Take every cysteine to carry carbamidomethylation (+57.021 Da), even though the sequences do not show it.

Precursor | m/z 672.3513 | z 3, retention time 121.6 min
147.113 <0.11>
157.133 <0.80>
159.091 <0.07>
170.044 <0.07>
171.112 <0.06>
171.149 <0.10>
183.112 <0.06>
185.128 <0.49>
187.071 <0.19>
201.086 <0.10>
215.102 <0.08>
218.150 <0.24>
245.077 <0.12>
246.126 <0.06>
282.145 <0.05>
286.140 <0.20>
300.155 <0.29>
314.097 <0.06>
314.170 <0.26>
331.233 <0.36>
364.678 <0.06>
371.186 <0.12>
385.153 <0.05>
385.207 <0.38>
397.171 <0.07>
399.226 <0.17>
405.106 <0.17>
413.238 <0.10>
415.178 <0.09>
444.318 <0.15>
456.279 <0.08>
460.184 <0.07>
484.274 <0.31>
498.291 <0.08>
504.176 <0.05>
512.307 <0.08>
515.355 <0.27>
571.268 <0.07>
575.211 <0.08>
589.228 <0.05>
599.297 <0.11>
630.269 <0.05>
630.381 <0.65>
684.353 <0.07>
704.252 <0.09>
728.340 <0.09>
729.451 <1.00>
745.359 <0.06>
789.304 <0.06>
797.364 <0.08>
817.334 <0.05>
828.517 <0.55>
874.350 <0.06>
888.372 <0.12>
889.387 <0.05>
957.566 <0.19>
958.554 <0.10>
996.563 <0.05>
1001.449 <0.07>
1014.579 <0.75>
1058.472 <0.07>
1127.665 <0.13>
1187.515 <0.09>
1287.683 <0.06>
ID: AIEAVDECLGEVVDAIIAK 99%
Theoretical neutral mass: 2014.0293 Da | Mass error: +1.4 ppm | Explained intensity: 84% | Bonds covered: 17 of 18 | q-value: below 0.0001 | Protein match: 2,3-bisphosphoglycerate-independent phosphoglycerate mutase (gpmI, A0ABN3ZDW6) | Location: 417-435 | Organism: Bacillus atrophaeus | Precursor neutral mass: 2014.032 Da
Peak annotations:
729.451	y7
157.133	a2
1014.579	y10
630.381	y6
828.517	y8
185.128	b2
385.207	b4
331.233	y3
484.274	b5
300.155	int. EAV
515.355	y5
314.170	b3
218.150	y2
286.140	int. AVD
187.071	int. GE
957.566	y9
405.106	int. DEC
399.226	int. LGEV
444.318	y4
1127.665	y11
245.077	int. DE
888.372	b8
147.113	y1
599.297	b6
201.086	int. EA
413.238	int. IEAV
1187.515	b11
415.178	int. EAVD
728.340	b7
215.102	int. VD
456.279	a5
460.184	int. ECLG
1001.449	b9
1058.472	b10
171.112	int. AV
1287.683	y12
282.145	int. EAV-H2O
504.176	int. VDEC
996.563	y10-H2O

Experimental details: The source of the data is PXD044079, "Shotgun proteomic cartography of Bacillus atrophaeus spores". The sample comes from Bacillus atrophaeus ATCC 9372. Sample conditions: strain: ATCC 9372; material: spores; extract: SDS-PAGE single band, trypsin digest. The proteins had been digested by trypsin. Measurements were performed with Q Exactive HF as the instrument.